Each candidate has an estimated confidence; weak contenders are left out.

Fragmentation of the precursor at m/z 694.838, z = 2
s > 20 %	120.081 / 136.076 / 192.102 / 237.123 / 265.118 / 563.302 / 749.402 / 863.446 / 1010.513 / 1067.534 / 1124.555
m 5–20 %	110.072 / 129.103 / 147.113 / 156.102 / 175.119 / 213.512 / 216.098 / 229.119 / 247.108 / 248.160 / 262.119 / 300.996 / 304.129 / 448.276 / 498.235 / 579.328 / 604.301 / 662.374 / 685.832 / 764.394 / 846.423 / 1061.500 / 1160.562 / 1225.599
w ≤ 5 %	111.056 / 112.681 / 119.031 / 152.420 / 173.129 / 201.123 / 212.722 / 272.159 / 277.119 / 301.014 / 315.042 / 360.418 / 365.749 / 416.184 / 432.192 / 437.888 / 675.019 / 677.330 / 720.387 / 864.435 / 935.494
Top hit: YTGGFNSVDK[+72.0211]TK, probability 90%
PTMs: lactylation on K10 | Formula: C61H93N15O22 | Monoisotopic mass: 1387.6620 Da | Bond coverage: 11 of 11 | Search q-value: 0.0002 | Neutral mass: 1387.661 Da
Interpreted peaks: 120.081: F immonium; 129.103: y1-H2O; 136.076: Y immonium; 147.113: y1; 216.098: internal TGG; 237.123: a2; 247.108: b2-H2O; 248.160: y2; 262.119: internal FN; 265.118: b2; 304.129: b3-H2O; 448.276: y3; 563.302: y4; 604.301: y11-H2O^2; 662.374: y5; 685.832: prec-H2O^2; 749.402: y6; 846.423: y7-NH3; 863.446: y7; 1010.513: y8; 1067.534: y9; 1124.555: y10; 1225.599: y11

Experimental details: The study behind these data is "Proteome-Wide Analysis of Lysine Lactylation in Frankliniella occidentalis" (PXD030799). organism=Frankliniella sp. BIOUG14947-G11. Experimental condition: material: whole insect; extract: anti-lactyllysine immunoaffinity enrichment. Digestion enzyme: trypsin. Note that the data were acquired on Q Exactive HF with HCD fragmentation.